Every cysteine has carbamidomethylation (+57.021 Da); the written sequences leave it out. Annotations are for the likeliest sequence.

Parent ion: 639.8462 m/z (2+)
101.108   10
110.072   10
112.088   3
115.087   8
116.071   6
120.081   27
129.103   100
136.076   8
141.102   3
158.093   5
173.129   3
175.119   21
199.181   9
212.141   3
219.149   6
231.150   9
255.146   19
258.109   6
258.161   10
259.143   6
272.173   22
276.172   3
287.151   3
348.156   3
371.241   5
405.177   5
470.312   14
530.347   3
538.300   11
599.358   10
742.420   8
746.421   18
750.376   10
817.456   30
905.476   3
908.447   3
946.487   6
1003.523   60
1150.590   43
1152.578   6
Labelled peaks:
a(1) 101.108
imm. R-17 112.088
imm. F 120.081
y(1)-17 158.093
y(1) 175.119
y(2)-17 255.146
int(GEA) 258.109
b(2)-18 258.161
b(2)-17 259.143
y(2) 272.173
b(2) 276.172
int(EAF) 348.156
y(3) 371.241
int(FGEA) 405.177
y(4) 470.312
y(5) 599.358
y(6) 746.421
y(7) 817.456
b(8) 908.447
y(8) 946.487
y(9) 1003.523
y(10) 1150.590
Possible sequences:
- KFGEAFEVVPR (confident)
Modified residues: none
Precursor error: +0.8 ppm
Matched intensity: 61%
Backbone bonds with an ion: 10 of 10
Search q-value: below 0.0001
From protein: T-complex protein 1 subunit theta (NCU07567, Q7S1Y6)
Position in protein: 440-450
Species: Neurospora crassa
Order not shown by the fragments: none

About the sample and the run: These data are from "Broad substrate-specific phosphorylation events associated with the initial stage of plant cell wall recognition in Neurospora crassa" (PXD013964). Source organism: Neurospora crassa. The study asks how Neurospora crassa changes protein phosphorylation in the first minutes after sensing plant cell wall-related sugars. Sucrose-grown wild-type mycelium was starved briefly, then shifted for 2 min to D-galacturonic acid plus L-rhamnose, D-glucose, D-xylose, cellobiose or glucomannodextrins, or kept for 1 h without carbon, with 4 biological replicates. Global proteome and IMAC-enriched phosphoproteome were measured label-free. The sample: strain: FGSC 2489; genotype: wild type; medium: Vogel's salts, pre-grown on 2% sucrose; treatment: cellobiose; dose: 0.5%; time: 2 minute. Enzymatic digestion was performed using trypsin. These spectra were measured on Q Exactive.